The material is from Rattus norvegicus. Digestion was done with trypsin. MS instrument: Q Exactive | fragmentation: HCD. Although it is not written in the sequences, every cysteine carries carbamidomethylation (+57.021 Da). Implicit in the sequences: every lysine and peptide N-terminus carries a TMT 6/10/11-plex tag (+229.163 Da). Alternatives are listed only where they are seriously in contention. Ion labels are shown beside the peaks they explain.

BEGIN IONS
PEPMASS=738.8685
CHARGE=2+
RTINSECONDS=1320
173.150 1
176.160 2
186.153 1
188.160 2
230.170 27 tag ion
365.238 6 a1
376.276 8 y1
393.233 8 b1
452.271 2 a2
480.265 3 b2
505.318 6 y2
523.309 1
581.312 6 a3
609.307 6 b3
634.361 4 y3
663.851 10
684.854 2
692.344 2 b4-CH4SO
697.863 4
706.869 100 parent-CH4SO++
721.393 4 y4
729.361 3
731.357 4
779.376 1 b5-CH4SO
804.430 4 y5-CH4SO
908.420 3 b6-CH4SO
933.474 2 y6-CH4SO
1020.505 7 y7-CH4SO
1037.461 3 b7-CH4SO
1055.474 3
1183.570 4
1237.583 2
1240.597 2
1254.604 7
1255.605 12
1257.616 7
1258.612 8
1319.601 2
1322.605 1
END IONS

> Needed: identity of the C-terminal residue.
Lysine (K).

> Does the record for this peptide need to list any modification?
Yes, record oxidation on M4.

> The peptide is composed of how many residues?
It contains 8 residues.

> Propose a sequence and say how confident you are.
YSEM(+15.99)SEEK
Confidence: 99%

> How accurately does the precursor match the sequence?
Using the theoretical m/z of 738.8683, one obtains an error of +0.3 ppm.